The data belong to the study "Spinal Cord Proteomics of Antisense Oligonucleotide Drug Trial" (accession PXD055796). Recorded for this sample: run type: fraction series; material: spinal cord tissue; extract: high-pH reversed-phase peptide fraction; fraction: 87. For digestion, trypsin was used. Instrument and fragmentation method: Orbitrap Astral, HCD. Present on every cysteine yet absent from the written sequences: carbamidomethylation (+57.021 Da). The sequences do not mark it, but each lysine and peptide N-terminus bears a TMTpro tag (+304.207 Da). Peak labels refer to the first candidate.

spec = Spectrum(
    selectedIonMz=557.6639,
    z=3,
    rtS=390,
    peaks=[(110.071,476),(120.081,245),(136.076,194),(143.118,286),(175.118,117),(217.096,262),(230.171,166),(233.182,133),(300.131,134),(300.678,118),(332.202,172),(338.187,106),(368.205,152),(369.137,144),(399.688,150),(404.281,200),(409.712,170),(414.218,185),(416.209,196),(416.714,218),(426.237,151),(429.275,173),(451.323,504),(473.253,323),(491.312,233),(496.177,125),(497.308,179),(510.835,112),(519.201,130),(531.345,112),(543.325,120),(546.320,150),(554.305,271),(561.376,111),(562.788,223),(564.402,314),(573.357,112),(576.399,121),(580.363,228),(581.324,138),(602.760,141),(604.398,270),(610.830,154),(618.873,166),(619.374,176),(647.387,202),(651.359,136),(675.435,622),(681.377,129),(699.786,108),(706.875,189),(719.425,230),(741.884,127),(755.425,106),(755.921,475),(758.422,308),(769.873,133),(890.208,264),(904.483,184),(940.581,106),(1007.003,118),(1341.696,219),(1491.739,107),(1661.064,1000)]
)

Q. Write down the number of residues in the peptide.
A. Length: 10 residues.

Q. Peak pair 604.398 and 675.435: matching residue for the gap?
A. Delta = 71.037; match: alanine (A) (residue mass 71.037).

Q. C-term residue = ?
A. K = lysine.

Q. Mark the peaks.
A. 332.202 -> y3-H2O++, 404.281 -> b1, 451.323 -> y1, 491.312 -> b2, 576.399 -> a3, 580.363 -> y2, 604.398 -> b3, 675.435 -> b4

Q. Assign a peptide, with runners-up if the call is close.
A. VSLAVTDTEK
Conf.: very high